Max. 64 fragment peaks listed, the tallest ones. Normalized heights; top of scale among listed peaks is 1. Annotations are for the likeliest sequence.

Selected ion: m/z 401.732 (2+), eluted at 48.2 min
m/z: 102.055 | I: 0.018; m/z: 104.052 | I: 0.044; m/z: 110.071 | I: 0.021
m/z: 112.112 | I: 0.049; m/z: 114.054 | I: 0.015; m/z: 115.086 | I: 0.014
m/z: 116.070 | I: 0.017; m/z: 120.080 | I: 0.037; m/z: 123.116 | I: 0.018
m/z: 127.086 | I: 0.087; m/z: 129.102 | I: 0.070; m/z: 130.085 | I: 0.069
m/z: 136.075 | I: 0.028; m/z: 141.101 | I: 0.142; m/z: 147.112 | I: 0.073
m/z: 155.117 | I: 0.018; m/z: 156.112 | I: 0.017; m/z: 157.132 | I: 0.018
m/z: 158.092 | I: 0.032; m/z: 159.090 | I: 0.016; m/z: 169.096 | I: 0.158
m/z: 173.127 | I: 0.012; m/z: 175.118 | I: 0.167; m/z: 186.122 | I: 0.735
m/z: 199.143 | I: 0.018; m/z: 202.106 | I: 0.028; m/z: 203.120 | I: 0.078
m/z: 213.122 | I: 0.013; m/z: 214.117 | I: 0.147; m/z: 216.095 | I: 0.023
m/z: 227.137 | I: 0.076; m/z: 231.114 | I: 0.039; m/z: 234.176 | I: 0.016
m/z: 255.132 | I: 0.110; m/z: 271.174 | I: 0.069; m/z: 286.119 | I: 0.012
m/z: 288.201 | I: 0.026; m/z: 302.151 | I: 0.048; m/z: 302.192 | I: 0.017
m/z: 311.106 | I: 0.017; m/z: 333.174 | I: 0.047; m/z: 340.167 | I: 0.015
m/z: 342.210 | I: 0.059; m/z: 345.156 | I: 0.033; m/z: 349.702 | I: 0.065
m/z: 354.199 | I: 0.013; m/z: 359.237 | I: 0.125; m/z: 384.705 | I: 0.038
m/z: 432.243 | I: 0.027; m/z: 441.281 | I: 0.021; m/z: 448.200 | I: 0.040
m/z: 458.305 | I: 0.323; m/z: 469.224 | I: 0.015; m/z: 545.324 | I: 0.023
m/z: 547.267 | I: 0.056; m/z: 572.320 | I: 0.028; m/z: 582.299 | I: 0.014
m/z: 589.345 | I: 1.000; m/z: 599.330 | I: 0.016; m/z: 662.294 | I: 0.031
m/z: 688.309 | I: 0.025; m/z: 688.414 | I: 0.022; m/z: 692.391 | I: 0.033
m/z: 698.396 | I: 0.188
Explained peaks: y(5) (589.345), a(2) (186.122), y(4) (458.305), y(1) (175.118), b(2) (214.117), y(3) (359.237), internal-VM-CO (203.120), y(2)-NH3 (271.174), y(3)-NH3 (342.210), internal-MVA (302.151), imm. M (104.052), internal-VM (231.114), b(3) (345.156), y(1)-NH3 (158.092), y(5)-NH3 (572.320), y(2) (288.201), y(6) (688.414), y(4)-NH3 (441.281)
Assignment: NVMVALR
How sure: 90%
Molecular formula: C34H63N11O9S
Share of listed intensity explained: 62%
Bonds covered: 6 of 6
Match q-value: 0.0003
Protein: Formate--tetrahydrofolate ligase (fhs, A0ABX6JAV9)
Location: 89-95
Species: Blautia producta
Observed mass: 801.449 Da
Order not shown by the fragments: none

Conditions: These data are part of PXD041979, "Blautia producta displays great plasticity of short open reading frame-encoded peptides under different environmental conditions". The sample was taken from Blautia producta ATCC 27340 = DSM 2950. Sample details: strain: DSM 2950; genome: CP039126; material: cells; time: exponential phase; medium: YCFA; extract: low-molecular-weight fraction, basic depletion (ACN/TEAB). The proteins underwent trypsin digestion. Fragmented by HCD.